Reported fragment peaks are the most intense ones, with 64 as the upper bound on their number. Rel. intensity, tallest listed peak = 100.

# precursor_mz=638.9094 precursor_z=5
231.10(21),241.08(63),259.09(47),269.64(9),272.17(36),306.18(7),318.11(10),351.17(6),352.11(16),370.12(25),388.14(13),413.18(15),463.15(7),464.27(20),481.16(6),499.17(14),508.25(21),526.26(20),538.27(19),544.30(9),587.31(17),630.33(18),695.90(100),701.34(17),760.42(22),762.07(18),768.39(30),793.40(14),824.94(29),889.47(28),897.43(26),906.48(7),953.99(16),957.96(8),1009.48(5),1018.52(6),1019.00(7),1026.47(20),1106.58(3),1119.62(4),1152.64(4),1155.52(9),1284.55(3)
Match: STHSLLEEEEEEEEEPPRILLYHEPR
Match probability: 0.99
Calculated mass: 3189.5102 Da
Error: +0.1 ppm
Explained intensity: 77%
Cleavages seen: 14 of 25
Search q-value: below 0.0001
Protein: PWWP domain-containing DNA repair factor 3A (Pwwp3a, Q6DID5)
Species: Mus musculus
Neutral mass: 3189.511 Da
Stretches of unproven order: S1-S4, L6-E7, P16-L21, H23-E24, P25-R26
Peak identities: y11(2+) 695.90, EE-18 internal 241.08, EE internal 259.09, y2 272.17, b7 768.39, y13(2+) 824.94, y14(2+) 889.47, b8 897.43, EEE-18 internal 370.12, y12(2+) 760.42, b5-18 508.25, EE-28 internal 231.10, y11(3+) 464.27, b5 526.26, b9 1026.47, y4 538.27, y5 701.34, y15(2+) 953.99, b4 413.18, EEE internal 388.14, b10 1155.52, y4(2+) 269.64, y5(2+) 351.17, b11 1284.55

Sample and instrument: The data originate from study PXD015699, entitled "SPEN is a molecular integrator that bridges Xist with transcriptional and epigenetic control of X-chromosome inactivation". The sample originates from Mus musculus. The sample: material: nuclear extract; extract: GFP-trap immunoprecipitate. The protease here was trypsin. MS instrument: Q Exactive HF-X | fragmentation: HCD.